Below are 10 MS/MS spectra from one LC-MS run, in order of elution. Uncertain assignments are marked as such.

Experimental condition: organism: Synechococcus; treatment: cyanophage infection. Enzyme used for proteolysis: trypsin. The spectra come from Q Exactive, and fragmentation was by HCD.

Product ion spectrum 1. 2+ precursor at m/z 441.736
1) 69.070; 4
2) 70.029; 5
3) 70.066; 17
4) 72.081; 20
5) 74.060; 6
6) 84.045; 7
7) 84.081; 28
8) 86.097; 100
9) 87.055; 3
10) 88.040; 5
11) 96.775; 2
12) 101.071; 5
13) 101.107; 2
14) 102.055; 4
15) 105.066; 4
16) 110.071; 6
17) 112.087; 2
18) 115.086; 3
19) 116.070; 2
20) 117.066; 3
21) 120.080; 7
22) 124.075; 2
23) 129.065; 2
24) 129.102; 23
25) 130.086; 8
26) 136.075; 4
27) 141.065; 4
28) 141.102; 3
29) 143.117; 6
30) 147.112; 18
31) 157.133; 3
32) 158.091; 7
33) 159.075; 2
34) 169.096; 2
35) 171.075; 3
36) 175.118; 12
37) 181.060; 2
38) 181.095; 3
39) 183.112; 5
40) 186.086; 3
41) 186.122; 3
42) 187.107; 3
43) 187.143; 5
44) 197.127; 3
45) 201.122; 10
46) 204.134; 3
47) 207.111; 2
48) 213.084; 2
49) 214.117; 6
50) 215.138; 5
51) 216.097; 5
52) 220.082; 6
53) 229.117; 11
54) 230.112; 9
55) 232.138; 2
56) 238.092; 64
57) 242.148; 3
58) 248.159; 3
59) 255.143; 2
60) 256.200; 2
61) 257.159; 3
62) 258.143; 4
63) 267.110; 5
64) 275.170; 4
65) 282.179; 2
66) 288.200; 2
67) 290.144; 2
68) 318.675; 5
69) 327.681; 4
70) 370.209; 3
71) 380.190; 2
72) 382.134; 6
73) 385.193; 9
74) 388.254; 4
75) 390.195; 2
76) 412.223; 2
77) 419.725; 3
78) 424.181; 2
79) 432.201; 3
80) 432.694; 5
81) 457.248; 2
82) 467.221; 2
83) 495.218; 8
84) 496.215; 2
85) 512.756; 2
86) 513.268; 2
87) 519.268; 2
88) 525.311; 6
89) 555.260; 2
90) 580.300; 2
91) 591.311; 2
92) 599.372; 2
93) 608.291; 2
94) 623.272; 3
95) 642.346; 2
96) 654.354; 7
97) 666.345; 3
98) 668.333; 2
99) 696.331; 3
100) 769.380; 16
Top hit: IDEHIQK (prob. 99%)
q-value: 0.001
Order taken from the database: none
Interpreted peaks: 147.112 = y1, 275.170 = y2, 388.254 = y3, 525.311 = y4, 654.354 = y5, 327.681 = y5(2+), 769.380 = y6, 385.193 = y6(2+), 229.117 = b2, 495.218 = b4, 129.102 = y1-H2O, 130.086 = y1-NH3, 257.159 = y2-H2O, 258.143 = y2-NH3, 318.675 = y5-H2O(2+), 201.122 = a2, 467.221 = a4, 380.190 = EHI internal, 382.134 = DEH internal, 84.045 = immonium E-H2O, 84.081 = immonium K-NH3, 86.097 = immonium L/I, 88.040 = immonium D, 101.071 = immonium Q, 101.107 = immonium K, 102.055 = immonium E, 110.071 = immonium H

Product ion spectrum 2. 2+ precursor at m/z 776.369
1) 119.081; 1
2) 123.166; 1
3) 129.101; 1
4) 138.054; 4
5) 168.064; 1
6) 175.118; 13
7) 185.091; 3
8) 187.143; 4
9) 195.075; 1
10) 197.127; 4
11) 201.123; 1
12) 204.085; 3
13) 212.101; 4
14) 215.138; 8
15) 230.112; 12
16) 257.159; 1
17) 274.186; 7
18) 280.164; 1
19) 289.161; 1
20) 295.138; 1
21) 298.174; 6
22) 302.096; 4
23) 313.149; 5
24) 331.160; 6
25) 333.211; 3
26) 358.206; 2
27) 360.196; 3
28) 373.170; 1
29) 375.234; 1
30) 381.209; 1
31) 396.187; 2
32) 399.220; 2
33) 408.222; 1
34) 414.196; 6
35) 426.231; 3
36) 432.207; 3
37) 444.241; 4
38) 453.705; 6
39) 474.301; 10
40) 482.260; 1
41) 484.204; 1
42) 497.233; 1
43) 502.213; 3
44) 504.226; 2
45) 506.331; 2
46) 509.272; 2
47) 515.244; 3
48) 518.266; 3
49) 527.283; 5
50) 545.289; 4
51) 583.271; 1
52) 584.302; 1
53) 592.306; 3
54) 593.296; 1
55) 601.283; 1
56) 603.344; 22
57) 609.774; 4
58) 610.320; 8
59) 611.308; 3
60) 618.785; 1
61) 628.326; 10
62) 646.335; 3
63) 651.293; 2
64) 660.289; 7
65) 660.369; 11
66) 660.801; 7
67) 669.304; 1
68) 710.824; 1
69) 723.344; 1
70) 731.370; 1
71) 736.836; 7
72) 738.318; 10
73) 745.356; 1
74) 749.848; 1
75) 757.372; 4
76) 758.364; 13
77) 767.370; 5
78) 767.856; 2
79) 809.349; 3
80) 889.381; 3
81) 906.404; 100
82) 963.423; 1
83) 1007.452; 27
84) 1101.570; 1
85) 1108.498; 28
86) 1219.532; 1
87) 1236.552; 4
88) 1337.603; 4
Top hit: LTTQTTPAGM(diox)SAANR (prob. 90%)
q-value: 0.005
Order taken from the database: L1-T2, G9-M10, S11-A12
Interpreted peaks: 175.118 = y1, 289.161 = y2, 360.196 = y3, 518.266 = y5, 738.318 = y7, 809.349 = y8, 906.404 = y9, 453.705 = y9(2+), 1007.452 = y10, 504.226 = y10(2+), 1108.498 = y11, 1236.552 = y12, 618.785 = y12(2+), 1337.603 = y13, 669.304 = y13(2+), 215.138 = b2, 444.241 = b4, 545.289 = b5, 646.335 = b6, 889.381 = y9-NH3, 1219.532 = y12-NH3, 609.774 = y12-H2O(2+), 660.801 = y13-NH3(2+), 710.824 = y14-H2O(2+), 197.127 = b2-H2O, 298.174 = b3-H2O, 426.231 = b4-H2O, 527.283 = b5-H2O, 628.326 = b6-H2O, 187.143 = a2, 767.370 = precursor-H2O(2+), 767.856 = precursor-NH3(2+), 212.101 = TQ-H2O internal, 230.112 = TQ internal, 313.149 = TTQ-H2O internal, 331.160 = TTQ internal, 432.207 = TTQT internal

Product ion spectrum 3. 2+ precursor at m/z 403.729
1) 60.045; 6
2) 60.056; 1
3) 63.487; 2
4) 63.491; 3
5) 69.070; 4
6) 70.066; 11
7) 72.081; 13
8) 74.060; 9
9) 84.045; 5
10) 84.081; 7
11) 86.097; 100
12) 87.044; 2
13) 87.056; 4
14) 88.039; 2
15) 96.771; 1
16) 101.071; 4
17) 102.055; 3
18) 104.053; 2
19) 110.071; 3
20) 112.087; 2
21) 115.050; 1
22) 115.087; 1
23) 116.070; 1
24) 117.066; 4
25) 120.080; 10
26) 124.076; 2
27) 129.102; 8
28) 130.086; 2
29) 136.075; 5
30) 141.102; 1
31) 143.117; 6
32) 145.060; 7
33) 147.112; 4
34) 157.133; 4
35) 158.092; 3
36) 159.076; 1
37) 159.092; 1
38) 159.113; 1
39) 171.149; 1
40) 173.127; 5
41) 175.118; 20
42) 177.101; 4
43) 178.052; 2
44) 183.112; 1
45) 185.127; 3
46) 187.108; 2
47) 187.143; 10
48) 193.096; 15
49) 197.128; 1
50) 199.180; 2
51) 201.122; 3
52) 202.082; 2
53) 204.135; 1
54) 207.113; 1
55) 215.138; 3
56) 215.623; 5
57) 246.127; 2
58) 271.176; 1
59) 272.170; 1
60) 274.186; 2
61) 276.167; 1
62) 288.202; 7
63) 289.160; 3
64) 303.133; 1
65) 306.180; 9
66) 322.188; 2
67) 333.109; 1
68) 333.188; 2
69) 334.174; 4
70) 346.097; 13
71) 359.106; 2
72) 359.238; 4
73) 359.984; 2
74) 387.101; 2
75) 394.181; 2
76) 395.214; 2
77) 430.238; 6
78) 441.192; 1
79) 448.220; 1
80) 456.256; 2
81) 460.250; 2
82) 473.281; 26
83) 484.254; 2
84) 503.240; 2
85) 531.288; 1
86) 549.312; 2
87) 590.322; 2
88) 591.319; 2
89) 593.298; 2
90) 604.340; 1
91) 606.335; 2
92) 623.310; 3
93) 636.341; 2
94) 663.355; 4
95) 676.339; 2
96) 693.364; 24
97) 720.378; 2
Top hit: not identified

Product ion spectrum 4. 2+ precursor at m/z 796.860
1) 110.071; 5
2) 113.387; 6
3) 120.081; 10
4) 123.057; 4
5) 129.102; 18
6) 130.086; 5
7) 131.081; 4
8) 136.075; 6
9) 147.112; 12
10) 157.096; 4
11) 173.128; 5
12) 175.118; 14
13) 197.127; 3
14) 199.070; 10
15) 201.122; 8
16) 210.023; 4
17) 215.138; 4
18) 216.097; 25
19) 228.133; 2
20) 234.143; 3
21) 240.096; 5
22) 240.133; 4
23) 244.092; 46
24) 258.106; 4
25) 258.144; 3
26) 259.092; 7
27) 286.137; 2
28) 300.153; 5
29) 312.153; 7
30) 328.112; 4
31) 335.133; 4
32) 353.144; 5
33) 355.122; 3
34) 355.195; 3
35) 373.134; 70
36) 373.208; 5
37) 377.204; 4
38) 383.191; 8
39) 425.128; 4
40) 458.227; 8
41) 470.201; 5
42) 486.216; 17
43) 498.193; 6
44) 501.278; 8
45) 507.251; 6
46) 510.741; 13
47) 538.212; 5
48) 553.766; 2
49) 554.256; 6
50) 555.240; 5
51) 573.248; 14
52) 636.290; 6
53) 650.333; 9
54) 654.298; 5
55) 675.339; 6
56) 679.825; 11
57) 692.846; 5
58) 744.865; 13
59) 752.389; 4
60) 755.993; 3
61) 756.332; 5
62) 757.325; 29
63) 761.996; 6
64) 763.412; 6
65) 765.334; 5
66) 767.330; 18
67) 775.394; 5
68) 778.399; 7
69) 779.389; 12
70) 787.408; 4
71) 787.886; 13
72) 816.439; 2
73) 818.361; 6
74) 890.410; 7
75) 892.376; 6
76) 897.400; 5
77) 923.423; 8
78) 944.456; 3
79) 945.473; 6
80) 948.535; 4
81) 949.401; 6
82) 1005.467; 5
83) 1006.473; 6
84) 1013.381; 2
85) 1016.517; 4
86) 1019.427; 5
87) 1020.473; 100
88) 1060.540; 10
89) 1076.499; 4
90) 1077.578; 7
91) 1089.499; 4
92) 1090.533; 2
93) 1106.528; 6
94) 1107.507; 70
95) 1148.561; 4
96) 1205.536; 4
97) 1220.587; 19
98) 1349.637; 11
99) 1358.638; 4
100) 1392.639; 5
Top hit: (cam)-GEEISPGVMESSASR (prob. 65%) or GE(cam)EISPGVMESSASR (prob. 10%) or something unlisted (prob. 25%)
Interpreted peaks, taking the likeliest candidate: 175.118 = y1, 507.251 = y5, 636.290 = y6, 767.330 = y7, 923.423 = y9, 1020.473 = y10, 510.741 = y10(2+), 1107.507 = y11, 554.256 = y11(2+), 1220.587 = y12, 1349.637 = y13, 244.092 = b2, 373.134 = b3, 486.216 = b4, 573.248 = b5, 1089.499 = y11-H2O, 355.122 = b3-H2O, 555.240 = b5-H2O, 216.097 = a2, 129.102 = GV-CO internal, 157.096 = GV internal, 173.128 = IS-CO internal, 201.122 = IS internal, 259.092 = EE internal, 355.195 = ISPG internal

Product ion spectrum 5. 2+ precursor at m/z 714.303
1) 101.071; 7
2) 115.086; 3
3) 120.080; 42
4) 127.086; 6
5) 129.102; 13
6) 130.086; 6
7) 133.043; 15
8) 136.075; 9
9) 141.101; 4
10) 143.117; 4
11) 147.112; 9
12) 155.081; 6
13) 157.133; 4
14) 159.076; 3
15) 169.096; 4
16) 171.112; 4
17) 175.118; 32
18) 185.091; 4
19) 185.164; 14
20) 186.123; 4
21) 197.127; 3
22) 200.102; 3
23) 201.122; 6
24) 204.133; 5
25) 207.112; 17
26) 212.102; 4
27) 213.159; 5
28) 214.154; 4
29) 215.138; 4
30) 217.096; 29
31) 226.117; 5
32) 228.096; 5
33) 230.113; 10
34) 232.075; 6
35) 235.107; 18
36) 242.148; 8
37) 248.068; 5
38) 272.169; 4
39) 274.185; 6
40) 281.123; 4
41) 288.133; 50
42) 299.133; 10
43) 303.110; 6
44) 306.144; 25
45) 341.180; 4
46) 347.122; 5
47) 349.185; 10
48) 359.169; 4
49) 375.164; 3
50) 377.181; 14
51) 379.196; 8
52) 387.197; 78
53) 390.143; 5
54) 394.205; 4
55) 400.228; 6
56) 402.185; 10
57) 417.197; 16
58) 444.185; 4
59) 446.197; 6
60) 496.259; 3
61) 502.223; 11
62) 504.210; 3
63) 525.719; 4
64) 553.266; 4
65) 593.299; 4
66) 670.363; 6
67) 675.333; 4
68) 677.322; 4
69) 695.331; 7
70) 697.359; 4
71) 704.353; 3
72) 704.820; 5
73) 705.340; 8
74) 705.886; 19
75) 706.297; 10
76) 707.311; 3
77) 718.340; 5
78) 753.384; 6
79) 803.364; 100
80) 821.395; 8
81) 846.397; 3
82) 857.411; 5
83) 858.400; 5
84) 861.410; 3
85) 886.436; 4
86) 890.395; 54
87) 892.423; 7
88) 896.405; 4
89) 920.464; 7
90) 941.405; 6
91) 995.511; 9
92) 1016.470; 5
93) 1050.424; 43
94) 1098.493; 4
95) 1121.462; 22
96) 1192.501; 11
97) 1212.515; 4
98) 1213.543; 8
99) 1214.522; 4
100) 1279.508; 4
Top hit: FSAAC(cam)SPGFDPDR as its M+1 isotope (prob. 99%)
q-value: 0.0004
Order taken from the database: F1-S2, P7-F9, P11-D12
Interpreted peaks: 175.118 = y1, 387.197 = y3, 502.223 = y4, 803.364 = y7, 402.185 = y7(2+), 890.395 = y8, 1050.424 = y9, 525.719 = y9(2+), 1121.462 = y10, 1192.501 = y11, 235.107 = b2, 306.144 = b3, 377.181 = b4, 217.096 = b2-H2O, 288.133 = b3-H2O, 359.169 = b4-H2O, 207.112 = a2, 349.185 = a4, 127.086 = PG-CO internal, 155.081 = PG internal, 159.076 = SA internal, 185.091 = SP internal, 212.102 = SAA-H2O internal, 230.113 = SAA internal, 232.075 = AC(cam) internal, 248.068 = C(cam)S internal, 303.110 = AAC(cam) internal, 390.143 = SAAC(cam) internal, 120.080 = immonium F, 133.043 = immonium C(cam)

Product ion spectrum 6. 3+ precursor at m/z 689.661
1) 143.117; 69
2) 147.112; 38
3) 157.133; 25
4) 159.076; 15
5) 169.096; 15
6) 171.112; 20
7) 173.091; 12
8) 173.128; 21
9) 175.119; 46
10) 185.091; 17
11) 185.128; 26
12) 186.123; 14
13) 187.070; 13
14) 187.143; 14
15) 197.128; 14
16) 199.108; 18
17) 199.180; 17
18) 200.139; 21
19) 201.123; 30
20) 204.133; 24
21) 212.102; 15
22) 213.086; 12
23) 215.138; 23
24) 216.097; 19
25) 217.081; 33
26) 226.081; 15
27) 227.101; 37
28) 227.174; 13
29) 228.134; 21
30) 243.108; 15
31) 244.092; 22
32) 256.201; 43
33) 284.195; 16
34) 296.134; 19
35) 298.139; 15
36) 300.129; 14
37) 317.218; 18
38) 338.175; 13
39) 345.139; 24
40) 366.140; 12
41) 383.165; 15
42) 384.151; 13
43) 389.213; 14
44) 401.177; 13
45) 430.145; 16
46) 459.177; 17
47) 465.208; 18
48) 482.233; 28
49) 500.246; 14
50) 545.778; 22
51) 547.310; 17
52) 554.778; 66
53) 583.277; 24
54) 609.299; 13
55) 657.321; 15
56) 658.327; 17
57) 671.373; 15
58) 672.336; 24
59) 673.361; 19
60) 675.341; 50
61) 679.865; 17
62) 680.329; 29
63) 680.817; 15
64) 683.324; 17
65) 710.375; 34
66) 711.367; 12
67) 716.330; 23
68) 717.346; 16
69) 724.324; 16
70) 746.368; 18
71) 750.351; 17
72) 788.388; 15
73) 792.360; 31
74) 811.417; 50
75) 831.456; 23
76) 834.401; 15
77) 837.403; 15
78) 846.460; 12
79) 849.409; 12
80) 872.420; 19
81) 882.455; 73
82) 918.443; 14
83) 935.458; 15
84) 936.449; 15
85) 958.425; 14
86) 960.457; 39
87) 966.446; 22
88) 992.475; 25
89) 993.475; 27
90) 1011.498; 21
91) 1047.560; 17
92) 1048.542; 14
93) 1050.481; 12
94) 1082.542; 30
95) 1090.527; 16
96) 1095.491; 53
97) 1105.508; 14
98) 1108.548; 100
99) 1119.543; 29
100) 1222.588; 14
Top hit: GNQTVTDQNPEATYESLAK as its M+1 isotope (prob. 99%)
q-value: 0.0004
Order taken from the database: G1-Q3, T6-Q8, E15-A18
Interpreted peaks: 147.112 = y1, 547.310 = y5, 710.375 = y6, 811.417 = y7, 882.455 = y8, 1011.498 = y9, 1108.548 = y10, 554.778 = y10(2+), 1222.588 = y11, 300.129 = b3, 401.177 = b4, 500.246 = b5, 958.425 = b9, 200.139 = y2-H2O, 201.123 = y2-NH3, 545.778 = y10-H2O(2+), 383.165 = b4-H2O, 384.151 = b4-NH3, 482.233 = b5-H2O, 583.277 = b6-H2O, 683.324 = precursor-H2O(3+), 298.139 = PEA internal, 345.139 = TDQ internal

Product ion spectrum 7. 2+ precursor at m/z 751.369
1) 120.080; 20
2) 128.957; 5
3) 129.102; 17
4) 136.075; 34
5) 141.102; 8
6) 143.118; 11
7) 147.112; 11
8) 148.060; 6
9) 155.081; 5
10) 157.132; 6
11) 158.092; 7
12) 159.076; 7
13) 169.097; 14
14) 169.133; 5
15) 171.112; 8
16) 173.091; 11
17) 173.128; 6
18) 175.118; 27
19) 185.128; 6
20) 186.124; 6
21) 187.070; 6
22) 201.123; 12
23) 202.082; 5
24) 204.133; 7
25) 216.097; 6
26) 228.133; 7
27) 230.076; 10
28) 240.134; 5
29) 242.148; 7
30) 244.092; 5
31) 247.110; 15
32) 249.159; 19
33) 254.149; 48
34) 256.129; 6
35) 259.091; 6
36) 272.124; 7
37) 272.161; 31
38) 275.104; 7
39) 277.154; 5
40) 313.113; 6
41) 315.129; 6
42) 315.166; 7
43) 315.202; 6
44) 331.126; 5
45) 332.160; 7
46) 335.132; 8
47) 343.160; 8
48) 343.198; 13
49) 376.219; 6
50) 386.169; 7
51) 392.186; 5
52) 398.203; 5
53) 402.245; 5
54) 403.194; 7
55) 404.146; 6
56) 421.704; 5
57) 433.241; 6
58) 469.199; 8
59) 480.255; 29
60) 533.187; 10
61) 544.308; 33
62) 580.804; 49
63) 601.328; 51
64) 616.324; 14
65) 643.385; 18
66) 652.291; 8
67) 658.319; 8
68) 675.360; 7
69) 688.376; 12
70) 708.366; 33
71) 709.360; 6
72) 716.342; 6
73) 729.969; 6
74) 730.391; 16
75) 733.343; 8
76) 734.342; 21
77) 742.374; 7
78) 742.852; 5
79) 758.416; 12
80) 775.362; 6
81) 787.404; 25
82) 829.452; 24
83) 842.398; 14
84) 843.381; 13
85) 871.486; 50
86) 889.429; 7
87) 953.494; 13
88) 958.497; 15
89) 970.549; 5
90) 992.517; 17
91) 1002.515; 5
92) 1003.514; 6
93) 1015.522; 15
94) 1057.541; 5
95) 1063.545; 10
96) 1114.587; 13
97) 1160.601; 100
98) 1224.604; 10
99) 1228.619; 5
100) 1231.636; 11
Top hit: GDGTGVDIWPATQK(cam) (prob. 30%) or something unlisted (prob. 70%)
Interpreted peaks: 204.133 = y1, 433.241 = y3, 601.328 = y5, 787.404 = y6, 1015.522 = y8, 1114.587 = y9, 230.076 = b3, 331.126 = b4, 186.124 = y1-H2O, 315.166 = y2-NH3, 313.113 = b4-H2O, 469.199 = b6-H2O, 202.082 = a3, 742.374 = precursor-H2O(2+), 742.852 = precursor-NH3(2+)

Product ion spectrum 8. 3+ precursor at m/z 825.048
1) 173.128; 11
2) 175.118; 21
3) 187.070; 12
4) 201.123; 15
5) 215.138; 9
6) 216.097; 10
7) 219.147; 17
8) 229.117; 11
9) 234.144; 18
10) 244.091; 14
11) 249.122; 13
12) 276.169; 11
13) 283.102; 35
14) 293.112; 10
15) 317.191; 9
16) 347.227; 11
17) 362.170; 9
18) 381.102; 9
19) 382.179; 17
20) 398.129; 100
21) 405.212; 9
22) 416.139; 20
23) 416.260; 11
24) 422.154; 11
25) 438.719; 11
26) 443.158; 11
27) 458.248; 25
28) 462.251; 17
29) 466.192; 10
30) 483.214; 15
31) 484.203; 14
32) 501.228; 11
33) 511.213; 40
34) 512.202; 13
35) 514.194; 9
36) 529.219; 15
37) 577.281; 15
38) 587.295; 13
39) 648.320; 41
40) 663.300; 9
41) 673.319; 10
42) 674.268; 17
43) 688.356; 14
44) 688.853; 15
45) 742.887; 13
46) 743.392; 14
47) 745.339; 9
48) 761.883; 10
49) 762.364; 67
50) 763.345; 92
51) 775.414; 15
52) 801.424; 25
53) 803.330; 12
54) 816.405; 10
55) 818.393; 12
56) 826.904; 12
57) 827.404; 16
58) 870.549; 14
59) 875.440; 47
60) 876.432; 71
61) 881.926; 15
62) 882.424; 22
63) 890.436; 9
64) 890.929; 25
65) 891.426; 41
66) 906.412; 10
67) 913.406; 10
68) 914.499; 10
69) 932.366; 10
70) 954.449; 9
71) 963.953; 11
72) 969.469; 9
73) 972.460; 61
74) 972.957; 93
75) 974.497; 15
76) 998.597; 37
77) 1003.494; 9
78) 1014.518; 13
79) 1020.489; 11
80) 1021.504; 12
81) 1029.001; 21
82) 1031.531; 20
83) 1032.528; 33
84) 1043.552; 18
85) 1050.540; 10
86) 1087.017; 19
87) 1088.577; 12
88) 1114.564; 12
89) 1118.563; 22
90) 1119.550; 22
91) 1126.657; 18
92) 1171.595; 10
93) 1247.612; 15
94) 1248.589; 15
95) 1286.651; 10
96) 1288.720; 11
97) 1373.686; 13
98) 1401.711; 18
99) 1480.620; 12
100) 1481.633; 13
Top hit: EGNDLYEEFKESGVIN(deam)ADDLSK (prob. 80%) or EGNDLYEEFKESGVINADDLSK as its M+1 isotope (prob. 15%)
Interpreted peaks, taking the likeliest candidate: 234.144 = y2, 347.227 = y3, 462.251 = y4, 577.281 = y5, 648.320 = y6, 763.345 = y7, 382.179 = y7(2+), 876.432 = y8, 438.719 = y8(2+), 1032.528 = y10, 1119.550 = y11, 1248.589 = y12, 688.853 = y13(2+), 826.904 = y15(2+), 891.426 = y16(2+), 972.957 = y17(2+), 1087.017 = y19(2+), 187.070 = b2, 416.139 = b4, 529.219 = b5, 913.406 = b16(2+), 745.339 = y7-H2O, 1014.518 = y10-H2O, 818.393 = y15-NH3(2+), 882.424 = y16-H2O(2+), 963.953 = y17-H2O(2+), 1020.489 = y18-H2O(2+), 283.102 = b3-H2O, 398.129 = b4-H2O, 511.213 = b5-H2O, 512.202 = b5-NH3, 674.268 = b6-H2O, 803.330 = b7-H2O, 932.366 = b8-H2O, 1480.620 = b13-H2O, 501.228 = a5, 173.128 = LS-CO internal, 201.123 = LS internal, 229.117 = DL internal, 276.169 = FK internal, 293.112 = YE internal, 405.212 = EFK internal, 422.154 = YEE internal, 827.404 = y15(2+) 13C, 1481.633 = b13-H2O 13C

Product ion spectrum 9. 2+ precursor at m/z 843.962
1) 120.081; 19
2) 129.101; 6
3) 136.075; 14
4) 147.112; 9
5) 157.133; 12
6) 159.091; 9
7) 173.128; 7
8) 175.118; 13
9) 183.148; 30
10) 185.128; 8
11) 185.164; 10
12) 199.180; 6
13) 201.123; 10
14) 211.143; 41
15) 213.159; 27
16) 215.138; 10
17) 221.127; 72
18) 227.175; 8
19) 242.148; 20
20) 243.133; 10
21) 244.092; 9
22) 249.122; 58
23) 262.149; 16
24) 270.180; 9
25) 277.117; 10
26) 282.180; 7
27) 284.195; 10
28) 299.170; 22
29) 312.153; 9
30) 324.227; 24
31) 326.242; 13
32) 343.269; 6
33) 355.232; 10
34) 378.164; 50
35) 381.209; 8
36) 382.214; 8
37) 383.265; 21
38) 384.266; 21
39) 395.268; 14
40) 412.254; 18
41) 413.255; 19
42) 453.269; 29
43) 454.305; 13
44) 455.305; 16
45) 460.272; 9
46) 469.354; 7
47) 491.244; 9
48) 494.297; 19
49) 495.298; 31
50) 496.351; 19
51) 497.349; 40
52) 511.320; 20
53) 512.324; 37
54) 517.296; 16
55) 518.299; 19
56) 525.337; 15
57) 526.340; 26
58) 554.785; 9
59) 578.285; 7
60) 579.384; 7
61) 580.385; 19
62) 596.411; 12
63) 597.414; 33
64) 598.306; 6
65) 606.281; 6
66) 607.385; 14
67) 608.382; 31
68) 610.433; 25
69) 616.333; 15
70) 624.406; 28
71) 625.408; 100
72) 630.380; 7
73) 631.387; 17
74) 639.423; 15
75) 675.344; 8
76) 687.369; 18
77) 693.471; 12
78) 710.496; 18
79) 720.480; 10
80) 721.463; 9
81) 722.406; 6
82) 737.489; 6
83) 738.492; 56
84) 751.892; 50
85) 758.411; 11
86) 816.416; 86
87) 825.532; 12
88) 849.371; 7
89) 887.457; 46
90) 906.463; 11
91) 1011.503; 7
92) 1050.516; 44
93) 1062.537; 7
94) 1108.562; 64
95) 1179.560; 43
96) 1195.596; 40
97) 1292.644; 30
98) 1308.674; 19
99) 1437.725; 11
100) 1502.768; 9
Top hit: AIPLLEYAPITQN(deam)SR (prob. 75%) or AIPLLEYAPITQ(deam)NSR (prob. 10%)
Interpreted peaks, taking the likeliest candidate: 175.118 = y1, 262.149 = y2, 606.281 = y5, 816.416 = y7, 887.457 = y8, 1050.516 = y9, 1179.560 = y10, 1292.644 = y11, 1502.768 = y13, 751.892 = y13(2+), 185.128 = b2, 282.180 = b3, 395.268 = b4, 157.133 = a2, 136.075 = immonium Y

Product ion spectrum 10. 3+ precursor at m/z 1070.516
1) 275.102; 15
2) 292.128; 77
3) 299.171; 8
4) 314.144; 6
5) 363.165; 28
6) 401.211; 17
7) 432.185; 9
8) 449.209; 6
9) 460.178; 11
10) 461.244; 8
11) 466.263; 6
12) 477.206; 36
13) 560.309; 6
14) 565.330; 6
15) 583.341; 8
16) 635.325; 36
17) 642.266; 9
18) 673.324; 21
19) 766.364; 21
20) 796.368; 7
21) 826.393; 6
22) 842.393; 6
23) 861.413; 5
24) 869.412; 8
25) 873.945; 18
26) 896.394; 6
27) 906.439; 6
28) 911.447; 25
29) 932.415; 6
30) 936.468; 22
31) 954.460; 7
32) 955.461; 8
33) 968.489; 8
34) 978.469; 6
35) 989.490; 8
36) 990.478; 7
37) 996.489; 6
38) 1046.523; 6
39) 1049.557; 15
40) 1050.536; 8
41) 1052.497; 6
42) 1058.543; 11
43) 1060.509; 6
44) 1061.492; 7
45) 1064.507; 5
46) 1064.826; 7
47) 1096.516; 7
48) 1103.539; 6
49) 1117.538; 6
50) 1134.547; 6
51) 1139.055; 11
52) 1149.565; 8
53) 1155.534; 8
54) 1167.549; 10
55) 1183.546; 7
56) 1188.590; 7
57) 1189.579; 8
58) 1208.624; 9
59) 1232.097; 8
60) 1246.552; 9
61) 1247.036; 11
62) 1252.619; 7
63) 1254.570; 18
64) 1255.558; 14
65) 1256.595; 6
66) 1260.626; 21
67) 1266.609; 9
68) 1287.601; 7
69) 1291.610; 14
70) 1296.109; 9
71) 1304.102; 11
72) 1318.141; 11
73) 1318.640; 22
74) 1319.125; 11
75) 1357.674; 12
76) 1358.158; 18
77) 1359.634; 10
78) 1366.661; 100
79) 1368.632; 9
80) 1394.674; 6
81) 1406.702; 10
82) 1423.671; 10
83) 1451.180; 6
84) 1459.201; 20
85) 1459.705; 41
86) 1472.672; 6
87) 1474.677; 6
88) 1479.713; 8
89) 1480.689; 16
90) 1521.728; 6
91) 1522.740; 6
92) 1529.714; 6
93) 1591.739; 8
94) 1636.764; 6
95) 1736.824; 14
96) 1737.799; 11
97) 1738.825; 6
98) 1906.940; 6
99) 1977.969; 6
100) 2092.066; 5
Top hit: YQANPN(deam)GSVADIAGITNDSGNVLGLMPHPER as its M+1 isotope (prob. 90%)
Order taken from the database: Y1-Q2, D11-I12, T16-N17, S19-V22, G24-L25, P27-H28, P29-R31
Interpreted peaks: 401.211 = y3, 635.325 = y5, 766.364 = y6, 936.468 = y8, 1049.557 = y9, 1406.702 = y13, 1521.728 = y14, 1736.824 = y16, 1906.940 = y18, 1977.969 = y19, 989.490 = y19(2+), 1103.539 = y21(2+), 1139.055 = y22(2+), 1188.590 = y23(2+), 1232.097 = y24(2+), 1260.626 = y25(2+), 1318.141 = y26(2+), 1366.661 = y27(2+), 1423.671 = y28(2+), 1459.201 = y29(2+), 292.128 = b2, 363.165 = b3, 477.206 = b4, 932.415 = b9, 1359.634 = b14, 1472.672 = b15, 1357.674 = y27-H2O(2+), 1358.158 = y27-NH3(2+), 275.102 = b2-NH3, 460.178 = b4-NH3, 449.209 = a4, 1064.507 = precursor-NH3(3+), 314.144 = QAN internal, 1318.640 = y26(2+) 13C, 1459.705 = y29(2+) 13C, 1522.740 = y14 13C